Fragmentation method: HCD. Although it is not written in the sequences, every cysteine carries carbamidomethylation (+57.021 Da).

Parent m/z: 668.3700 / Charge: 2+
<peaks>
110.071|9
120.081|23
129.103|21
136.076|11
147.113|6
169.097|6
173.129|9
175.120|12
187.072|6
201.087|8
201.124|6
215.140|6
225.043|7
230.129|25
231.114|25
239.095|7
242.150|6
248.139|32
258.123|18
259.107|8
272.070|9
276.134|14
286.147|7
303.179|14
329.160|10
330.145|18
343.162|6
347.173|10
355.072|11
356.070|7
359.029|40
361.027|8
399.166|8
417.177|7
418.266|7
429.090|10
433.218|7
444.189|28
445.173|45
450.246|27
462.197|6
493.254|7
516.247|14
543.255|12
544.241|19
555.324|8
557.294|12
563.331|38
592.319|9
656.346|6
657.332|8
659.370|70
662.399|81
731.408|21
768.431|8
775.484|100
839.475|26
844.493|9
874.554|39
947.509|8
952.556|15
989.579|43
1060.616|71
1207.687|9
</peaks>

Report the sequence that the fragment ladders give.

Precursor: m/z 668.3700; charge: 2+; neutral mass: 1334.725 Da.

y series read C-terminus first; origin at water plus a proton (19.018):
y1 175.120: +156.102 = R
y ion 303.179: +128.059 = a gap that could be Q, or A + G
y ion 450.246: +147.067 = F
y ion 563.331: +113.085 = L/I
y ion 662.399: +99.068 = V
y ion 775.484: +113.085 = L/I
y ion 874.554: +99.070 = V
y ion 989.579: +115.025 = D
y ion 1060.616: +71.037 = A
y ion 1207.687: +147.071 = F
MH+ exceeds the last y ion by 128.05, corresponding to Q

b ions read from the N-terminal end; the starting point is a proton (1.007):
b2 276.134: +275.127 = a gap that could be F + Q, or K + M(+15.99)
b3 347.173: +71.039 = A
b4 462.197: +115.024 = D

So far the sequence reads QFADVLVLF[128.059]R, with masses in place of the unread parts. L stands for leucine or isoleucine, which have the same mass.

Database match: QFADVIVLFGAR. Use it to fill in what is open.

- GA: calculated 128.059, observed 128.059
Calculated mass 1334.735 Da; observed 1334.725 Da.

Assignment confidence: 90%
Matched peaks: 120.081 -> immonium F, 175.120 -> y1, 187.072 -> internal AD, 248.139 -> a2, 258.123 -> b2-H2O, 259.107 -> b2-NH3, 276.134 -> b2, 303.179 -> y3, 329.160 -> b3-H2O, 330.145 -> b3-NH3, 347.173 -> b3, 433.218 -> y4-NH3, 444.189 -> b4-H2O, 445.173 -> b4-NH3, 450.246 -> y4, 462.197 -> b4, 543.255 -> b5-H2O, 544.241 -> b5-NH3, 563.331 -> y5, 656.346 -> b6-H2O, 657.332 -> b6-NH3, 659.370 -> p-H2O++, 662.399 -> y6, 775.484 -> y7, 874.554 -> y8, 989.579 -> y9, 1060.616 -> y10, 1207.687 -> y11